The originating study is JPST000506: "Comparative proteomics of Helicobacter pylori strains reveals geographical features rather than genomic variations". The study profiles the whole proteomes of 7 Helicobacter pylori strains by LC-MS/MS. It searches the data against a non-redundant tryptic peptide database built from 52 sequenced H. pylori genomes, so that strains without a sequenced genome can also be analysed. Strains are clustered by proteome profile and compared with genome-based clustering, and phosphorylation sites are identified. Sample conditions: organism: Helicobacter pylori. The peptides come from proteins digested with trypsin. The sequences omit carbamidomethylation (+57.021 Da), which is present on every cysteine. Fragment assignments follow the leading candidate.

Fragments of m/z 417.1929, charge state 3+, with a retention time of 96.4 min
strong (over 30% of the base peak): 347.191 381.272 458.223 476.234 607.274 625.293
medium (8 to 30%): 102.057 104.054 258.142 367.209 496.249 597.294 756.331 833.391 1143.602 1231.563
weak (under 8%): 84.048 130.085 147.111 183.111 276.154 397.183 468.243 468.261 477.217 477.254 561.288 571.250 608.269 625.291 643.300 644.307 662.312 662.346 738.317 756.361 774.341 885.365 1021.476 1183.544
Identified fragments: 102.057 is a1 | 104.054 is imm M | 130.085 is y1-NH3 | 147.111 is y1 | 258.142 is y2-H2O | 276.154 is y2 | 347.191 is y3 | 367.209 is b3-H2O | 458.223 is y4-H2O | 476.234 is y4 | 496.249 is b4-H2O | 607.274 is y5 | 625.291 is prec 2+ | 625.293 is b5-H2O | 643.300 is b5 | 756.331 is b6-H2O | 774.341 is b6 | 885.365 is b7-H2O
Matches:
- EVREEMEAEK (prob. 99%)
PTMs: none; Elemental formula: C50H84N14O21S; Calculated monoisotopic mass: 1248.5656 Da; Backbone bonds with an ion: 5 of 9; Residues whose order the peaks leave open: E1-E5